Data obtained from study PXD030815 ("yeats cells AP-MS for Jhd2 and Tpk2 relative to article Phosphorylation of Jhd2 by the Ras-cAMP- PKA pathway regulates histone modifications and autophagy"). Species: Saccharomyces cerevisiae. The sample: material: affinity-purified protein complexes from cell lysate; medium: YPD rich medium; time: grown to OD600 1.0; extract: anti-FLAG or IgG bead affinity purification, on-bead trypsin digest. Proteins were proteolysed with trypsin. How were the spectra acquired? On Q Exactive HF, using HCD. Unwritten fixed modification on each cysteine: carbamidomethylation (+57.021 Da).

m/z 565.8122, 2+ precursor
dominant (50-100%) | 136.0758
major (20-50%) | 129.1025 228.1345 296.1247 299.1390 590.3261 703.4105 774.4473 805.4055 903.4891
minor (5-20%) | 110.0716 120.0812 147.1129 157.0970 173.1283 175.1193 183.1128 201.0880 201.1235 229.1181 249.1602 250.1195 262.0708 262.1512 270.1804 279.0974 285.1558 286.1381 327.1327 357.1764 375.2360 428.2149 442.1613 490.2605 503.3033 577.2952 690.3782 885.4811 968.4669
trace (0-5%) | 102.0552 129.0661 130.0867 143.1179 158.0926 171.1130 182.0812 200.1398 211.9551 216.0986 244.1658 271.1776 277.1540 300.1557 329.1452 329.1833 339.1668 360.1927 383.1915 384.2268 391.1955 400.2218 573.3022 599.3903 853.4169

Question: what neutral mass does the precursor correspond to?
The calculation (m/z − 1.00728) × 2 returns 1129.610 Da.

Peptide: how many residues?
It contains 11 residues.

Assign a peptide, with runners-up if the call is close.
#1 AGVEAISQSLR	99%

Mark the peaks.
[(102.0552, "E immonium"), (129.0661, "b2"), (158.0926, "y1-NH3"), (175.1193, "y1"), (200.1398, "a3"), (228.1345, "b3"), (271.1776, "y2-NH3"), (286.1381, "GVE internal"), (300.1557, "VEA internal"), (329.1833, "a4"), (339.1668, "b4-H2O"), (357.1764, "b4"), (375.2360, "y3"), (400.2218, "a5"), (428.2149, "b5"), (573.3022, "y5-NH3"), (590.3261, "y5"), (703.4105, "y6"), (774.4473, "y7"), (885.4811, "y8-H2O"), (903.4891, "y8")]

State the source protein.
Proteasome subunit alpha type-6 (PRE5, P40302), residues 192 to 202.

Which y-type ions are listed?
y1, y3, y5, y6, y7 and y8.

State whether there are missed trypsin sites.
No site was missed.

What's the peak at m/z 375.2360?
m/z 375.2360 is assigned as y3, that is, the last 3 residues (SLR), charge 1+.